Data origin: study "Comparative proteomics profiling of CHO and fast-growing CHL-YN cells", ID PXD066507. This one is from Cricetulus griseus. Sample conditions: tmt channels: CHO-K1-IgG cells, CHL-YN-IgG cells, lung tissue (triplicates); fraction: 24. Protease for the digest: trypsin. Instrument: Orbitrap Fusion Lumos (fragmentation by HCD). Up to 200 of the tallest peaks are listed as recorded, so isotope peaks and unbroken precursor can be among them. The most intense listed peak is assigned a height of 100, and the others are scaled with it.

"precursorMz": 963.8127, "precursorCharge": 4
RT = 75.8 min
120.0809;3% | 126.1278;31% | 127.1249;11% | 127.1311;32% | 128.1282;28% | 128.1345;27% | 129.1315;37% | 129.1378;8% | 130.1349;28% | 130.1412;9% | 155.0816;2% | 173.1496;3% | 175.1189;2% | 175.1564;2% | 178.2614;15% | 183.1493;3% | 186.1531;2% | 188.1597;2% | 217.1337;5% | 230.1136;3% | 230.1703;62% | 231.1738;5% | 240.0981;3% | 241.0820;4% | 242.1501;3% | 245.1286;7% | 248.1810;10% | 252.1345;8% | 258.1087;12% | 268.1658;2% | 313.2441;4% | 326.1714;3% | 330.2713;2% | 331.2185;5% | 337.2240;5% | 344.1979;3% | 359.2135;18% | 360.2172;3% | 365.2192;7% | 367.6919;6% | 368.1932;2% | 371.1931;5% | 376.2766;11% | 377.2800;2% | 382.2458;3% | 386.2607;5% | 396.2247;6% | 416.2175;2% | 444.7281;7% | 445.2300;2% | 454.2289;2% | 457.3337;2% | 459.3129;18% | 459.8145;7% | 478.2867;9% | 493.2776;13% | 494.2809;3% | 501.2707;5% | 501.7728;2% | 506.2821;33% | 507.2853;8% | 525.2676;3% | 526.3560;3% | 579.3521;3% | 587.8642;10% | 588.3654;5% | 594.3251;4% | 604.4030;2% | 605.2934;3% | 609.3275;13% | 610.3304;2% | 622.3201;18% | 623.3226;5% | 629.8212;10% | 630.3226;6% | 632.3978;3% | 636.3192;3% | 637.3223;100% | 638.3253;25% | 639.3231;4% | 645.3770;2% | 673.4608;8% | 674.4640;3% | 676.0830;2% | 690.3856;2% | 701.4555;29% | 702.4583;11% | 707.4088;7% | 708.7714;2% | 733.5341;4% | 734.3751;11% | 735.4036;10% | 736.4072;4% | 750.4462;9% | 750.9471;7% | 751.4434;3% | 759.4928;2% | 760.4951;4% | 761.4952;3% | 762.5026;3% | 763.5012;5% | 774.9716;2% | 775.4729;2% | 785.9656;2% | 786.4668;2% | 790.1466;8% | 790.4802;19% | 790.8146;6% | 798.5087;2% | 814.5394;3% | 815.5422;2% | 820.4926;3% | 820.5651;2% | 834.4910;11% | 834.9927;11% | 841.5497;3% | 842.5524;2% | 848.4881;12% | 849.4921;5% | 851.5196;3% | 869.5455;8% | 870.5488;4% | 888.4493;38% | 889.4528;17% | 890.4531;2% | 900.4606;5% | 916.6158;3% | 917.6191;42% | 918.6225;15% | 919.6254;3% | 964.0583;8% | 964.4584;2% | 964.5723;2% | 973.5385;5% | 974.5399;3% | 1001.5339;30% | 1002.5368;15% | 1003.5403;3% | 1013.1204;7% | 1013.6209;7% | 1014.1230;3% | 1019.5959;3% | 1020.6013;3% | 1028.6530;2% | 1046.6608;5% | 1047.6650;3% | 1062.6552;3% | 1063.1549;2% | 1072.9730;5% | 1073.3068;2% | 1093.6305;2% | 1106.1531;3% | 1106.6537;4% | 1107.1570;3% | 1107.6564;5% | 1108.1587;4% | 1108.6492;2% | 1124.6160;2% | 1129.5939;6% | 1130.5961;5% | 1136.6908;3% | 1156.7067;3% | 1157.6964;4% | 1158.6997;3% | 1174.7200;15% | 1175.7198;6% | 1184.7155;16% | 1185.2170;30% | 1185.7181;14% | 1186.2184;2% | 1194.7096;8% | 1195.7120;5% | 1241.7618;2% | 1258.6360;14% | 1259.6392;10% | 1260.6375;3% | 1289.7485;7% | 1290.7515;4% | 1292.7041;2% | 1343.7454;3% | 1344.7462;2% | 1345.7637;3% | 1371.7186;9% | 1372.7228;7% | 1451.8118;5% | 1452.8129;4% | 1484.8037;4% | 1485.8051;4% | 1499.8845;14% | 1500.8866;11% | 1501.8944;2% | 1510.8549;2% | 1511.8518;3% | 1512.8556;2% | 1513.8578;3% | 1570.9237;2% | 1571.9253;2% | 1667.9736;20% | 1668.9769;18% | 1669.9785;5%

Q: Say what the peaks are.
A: 120.0809 (imm(F)); 126.1278 (tag reporter); 127.1249 (tag reporter); 127.1311 (tag reporter); 128.1282 (tag reporter); 128.1345 (tag reporter); 129.1315 (tag reporter); 129.1378 (tag reporter); 130.1349 (tag reporter); 130.1412 (tag reporter); 155.0816 (internal-PG); 217.1337 (internal-PF-CO); 230.1136 (internal-QE-CO); 230.1703 (whole tag); 231.1738 (whole tag iso1); 240.0981 (internal-QE-H2O); 242.1501 (internal-LQ); 245.1286 (internal-PF); 252.1345 (internal-PPG); 258.1087 (internal-QE); 268.1658 (internal-PGL); 326.1714 (internal-PID); 331.2185 (a1); 344.1979 (internal-PFV); 359.2135 (b1); 360.2172 (b1 iso1); 365.2192 (internal-PPGL); 371.1931 (internal-LQE); 376.2766 (y1); 377.2800 (y1 iso1); 396.2247 (internal-PGLQ); 454.2289 (internal-PIDQ); 457.3337 (internal-VK(+229.16)); 459.3129 (y4^2); 459.8145 (y4^2 iso1); 478.2867 (a2); 493.2776 (internal-PPGLQ); 494.2809 (internal-PPGLQ iso1); 506.2821 (b2); 507.2853 (b2 iso1); 525.2676 (internal-PGLQE); 526.3560 (internal-K(+229.16)PA); 579.3521 (y6-NH3^2); 587.8642 (y6^2); 588.3654 (y6^2 iso1); 604.4030 (internal-FVK(+229.16)); 609.3275 (a3); 610.3304 (a3 iso1); 622.3201 (internal-PPGLQE); 623.3226 (internal-PPGLQE iso1); 637.3223 (b3); 638.3253 (b3 iso1); 639.3231 (b3 iso2); 645.3770 (y7^2); 701.4555 (internal-PFVK(+229.16)); 702.4583 (internal-PFVK(+229.16) iso1); 708.7714 (y13^3); 733.5341 (y2); 734.3751 (b4); 750.4462 (y9^2); 750.9471 (y9^2 iso1); 751.4434 (y9^2 iso2); 785.9656 (y10^2); 786.4668 (y10^2 iso1); 790.1466 (y15^3); 790.4802 (y15^3 iso1); 790.8146 (y15^3 iso2); 798.5087 (internal-PFVK(+229.16)P); 820.5651 (y3); 834.4910 (y11^2); 834.9927 (y11^2 iso1); 869.5455 (internal-PFVK(+229.16)PA); 870.5488 (internal-PFVK(+229.16)PA iso1); 888.4493 (b6); 889.4528 (b6 iso1); 890.4531 (b6 iso2); 917.6191 (y4); 918.6225 (y4 iso1); 919.6254 (y4 iso2); 973.5385 (a7); 974.5399 (a7 iso1); 1001.5339 (b7); 1002.5368 (b7 iso1); 1003.5403 (b7 iso2); 1013.1204 (y12^2); 1013.6209 (y12^2 iso1); 1014.1230 (y12^2 iso2); 1028.6530 (y5-H2O); 1046.6608 (y5); 1047.6650 (y5 iso1); 1062.6552 (y13^2); 1063.1549 (y13^2 iso1); 1129.5939 (b8); 1130.5961 (b8 iso1); 1156.7067 (y6-H2O); 1157.6964 (y6-NH3); 1158.6997 (y6-NH3 iso1); 1174.7200 (y6); 1175.7198 (y6 iso1); 1184.7155 (y15^2); 1185.2170 (y15^2 iso1); 1185.7181 (y15^2 iso2); 1186.2184 (y15^2 iso3); 1258.6360 (b9); 1259.6392 (b9 iso1); 1260.6375 (b9 iso2); 1289.7485 (y7); 1290.7515 (y7 iso1); 1371.7186 (b10); 1372.7228 (b10 iso1); 1484.8037 (b11); 1485.8051 (b11 iso1); 1499.8845 (y9); 1500.8866 (y9 iso1); 1501.8944 (y9 iso2); 1570.9237 (y10); 1571.9253 (y10 iso1); 1667.9736 (y11); 1668.9769 (y11 iso1); 1669.9785 (y11 iso2)

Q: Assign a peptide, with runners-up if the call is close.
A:
1. (+229.16)-EFMPPGLQELIPFVK(+229.16)PAPIDQEPSK(+229.16)K(+229.16) - 0.99

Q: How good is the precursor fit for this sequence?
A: Referenced to the computed m/z of 963.8093, the error is +3.5 ppm.

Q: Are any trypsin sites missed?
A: Missed cleavages: 1; C-terminal to K25.